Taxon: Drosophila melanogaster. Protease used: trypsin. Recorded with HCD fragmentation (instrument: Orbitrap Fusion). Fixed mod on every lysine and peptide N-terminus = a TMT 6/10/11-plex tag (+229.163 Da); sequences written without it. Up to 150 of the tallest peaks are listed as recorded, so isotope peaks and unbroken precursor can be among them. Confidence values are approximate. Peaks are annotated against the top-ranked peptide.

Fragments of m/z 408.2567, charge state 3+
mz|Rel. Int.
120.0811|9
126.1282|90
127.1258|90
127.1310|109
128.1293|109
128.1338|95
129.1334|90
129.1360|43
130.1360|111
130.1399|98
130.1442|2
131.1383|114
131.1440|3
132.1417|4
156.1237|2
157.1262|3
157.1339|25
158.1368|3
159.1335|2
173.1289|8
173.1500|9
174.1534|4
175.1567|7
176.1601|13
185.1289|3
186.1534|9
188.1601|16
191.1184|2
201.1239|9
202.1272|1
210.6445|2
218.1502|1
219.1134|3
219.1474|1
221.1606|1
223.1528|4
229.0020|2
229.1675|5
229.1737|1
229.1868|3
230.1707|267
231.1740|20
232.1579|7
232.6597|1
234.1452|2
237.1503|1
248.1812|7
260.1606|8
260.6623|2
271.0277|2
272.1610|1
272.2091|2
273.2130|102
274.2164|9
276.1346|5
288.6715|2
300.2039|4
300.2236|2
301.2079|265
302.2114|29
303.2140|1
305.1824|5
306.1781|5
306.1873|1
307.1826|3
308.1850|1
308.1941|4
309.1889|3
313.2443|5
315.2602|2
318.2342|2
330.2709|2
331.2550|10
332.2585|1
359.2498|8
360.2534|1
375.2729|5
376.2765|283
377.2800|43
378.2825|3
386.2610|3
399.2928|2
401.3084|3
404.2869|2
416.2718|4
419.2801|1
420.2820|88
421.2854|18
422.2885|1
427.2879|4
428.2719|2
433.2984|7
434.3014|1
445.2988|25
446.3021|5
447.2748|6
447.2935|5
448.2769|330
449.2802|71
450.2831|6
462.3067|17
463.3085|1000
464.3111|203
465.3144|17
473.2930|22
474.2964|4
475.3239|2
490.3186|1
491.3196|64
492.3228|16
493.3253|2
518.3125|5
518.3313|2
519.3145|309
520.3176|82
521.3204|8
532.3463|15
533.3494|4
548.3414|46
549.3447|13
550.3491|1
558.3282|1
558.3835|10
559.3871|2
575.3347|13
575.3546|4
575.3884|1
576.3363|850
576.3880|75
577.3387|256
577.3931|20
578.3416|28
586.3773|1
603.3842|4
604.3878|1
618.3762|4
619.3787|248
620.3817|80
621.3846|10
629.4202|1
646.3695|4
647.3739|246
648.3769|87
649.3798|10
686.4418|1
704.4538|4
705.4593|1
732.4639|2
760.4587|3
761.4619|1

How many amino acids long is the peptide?
Its length is 8 residues.

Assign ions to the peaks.
376.2765 = y1+ +K; 463.3085 = y2+ +S; 232.1579 = y2++; 576.3880 = y3+ +I; 704.4538 = y5+ +GA; 301.2079 = b1+ +A; 448.2769 = b2+ +F; 519.3145 = b3+ +A; 576.3363 = b4+ +G; 647.3739 = b5+ +A; 760.4587 = b6+ +I; 359.2498 = y1-NH3+; 445.2988 = y2-H2O+; 223.1528 = y2-H2O++; 558.3835 = y3-H2O+; 629.4202 = y4-H2O+; 686.4418 = y5-H2O+; 558.3282 = b4-H2O+; 273.2130 = a1+; 420.2820 = a2+; 491.3196 = a3+; 548.3414 = a4+; 619.3787 = a5+; 732.4639 = a6+; 157.1339 = internal AI-CO; 173.1289 = internal IS-CO; 185.1289 = internal AI; 191.1184 = internal FA-CO; 201.1239 = internal IS; 219.1134 = internal FA; 272.1610 = internal AIS; 276.1346 = internal FAG; 120.0811 = Imm-F; 230.1707 = intact tag; 126.1282 = reporter; 127.1258 = reporter; 127.1310 = reporter; 128.1293 = reporter; 128.1338 = reporter; 129.1334 = reporter; 129.1360 = reporter; 130.1360 = reporter; 130.1399 = reporter; 130.1442 = reporter; 131.1383 = reporter; 131.1440 = reporter; 132.1417 = reporter M+1; 158.1368 = internal AI-CO M+1; 202.1272 = internal IS M+1; 231.1740 = intact tag M+1; 232.6597 = y2++ M+1; 274.2164 = a1+ M+1; 302.2114 = b1+ M+1; 303.2140 = b1+ M+2; 360.2534 = y1-NH3+ M+1; 377.2800 = y1+ M+1; 378.2825 = y1+ M+2; 421.2854 = a2+ M+1; 422.2885 = a2+ M+2; 446.3021 = y2-H2O+ M+1; 449.2802 = b2+ M+1; 450.2831 = b2+ M+2; 464.3111 = y2+ M+1; 465.3144 = y2+ M+2; 492.3228 = a3+ M+1; 493.3253 = a3+ M+2; 520.3176 = b3+ M+1; 521.3204 = b3+ M+2; 549.3447 = a4+ M+1; 550.3491 = a4+ M+2; 559.3871 = y3-H2O+ M+1; 577.3387 = b4+ M+1; 577.3931 = y3+ M+1; 578.3416 = b4+ M+2; 620.3817 = a5+ M+1; 621.3846 = a5+ M+2; 648.3769 = b5+ M+1; 649.3798 = b5+ M+2; 705.4593 = y5+ M+1; 761.4619 = b6+ M+1

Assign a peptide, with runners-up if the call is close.
- AFAGAISK: 0.99

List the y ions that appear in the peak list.
y1, y2, y3 and y5.

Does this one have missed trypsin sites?
None present.